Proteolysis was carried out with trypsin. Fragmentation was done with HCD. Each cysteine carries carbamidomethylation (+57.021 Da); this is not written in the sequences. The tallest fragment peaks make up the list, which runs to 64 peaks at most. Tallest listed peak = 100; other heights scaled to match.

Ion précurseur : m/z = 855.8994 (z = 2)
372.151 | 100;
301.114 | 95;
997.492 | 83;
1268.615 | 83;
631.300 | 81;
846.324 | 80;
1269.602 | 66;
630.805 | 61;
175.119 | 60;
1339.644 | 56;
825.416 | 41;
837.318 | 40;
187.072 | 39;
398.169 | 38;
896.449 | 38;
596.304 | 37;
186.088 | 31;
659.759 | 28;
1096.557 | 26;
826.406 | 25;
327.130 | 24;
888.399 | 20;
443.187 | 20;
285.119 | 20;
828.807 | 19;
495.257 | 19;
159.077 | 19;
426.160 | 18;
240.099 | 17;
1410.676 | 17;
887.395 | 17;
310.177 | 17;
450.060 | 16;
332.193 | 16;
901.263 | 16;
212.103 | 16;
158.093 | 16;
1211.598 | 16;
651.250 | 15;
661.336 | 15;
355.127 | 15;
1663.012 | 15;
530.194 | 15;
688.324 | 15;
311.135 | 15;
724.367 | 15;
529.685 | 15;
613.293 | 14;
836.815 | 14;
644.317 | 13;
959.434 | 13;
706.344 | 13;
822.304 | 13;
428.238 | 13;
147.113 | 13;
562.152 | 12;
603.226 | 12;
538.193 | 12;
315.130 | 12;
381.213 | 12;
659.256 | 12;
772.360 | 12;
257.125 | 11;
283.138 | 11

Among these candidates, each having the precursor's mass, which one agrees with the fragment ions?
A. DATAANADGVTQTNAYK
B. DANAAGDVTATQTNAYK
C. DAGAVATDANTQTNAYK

B, DANAAGDVTATQTNAYK.

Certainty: secure, 99%
Peak identities: 147.113 y1, 310.177 y2, 381.213 y3, 495.257 y4, 596.304 y5, 724.367 y6, 825.416 y7, 896.449 y8, 997.492 y9, 1096.557 y10, 1211.598 y11, 1268.615 y12, 1339.644 y13, 1410.676 y14, 187.072 b2, 301.114 b3, 372.151 b4, 443.187 b5, 706.344 y6-H2O, 355.127 b4-NH3, 426.160 b5-NH3, 159.077 a2, 158.093 internal AN-CO, 186.088 internal AN, 257.125 internal ANA, 315.130 internal AAGD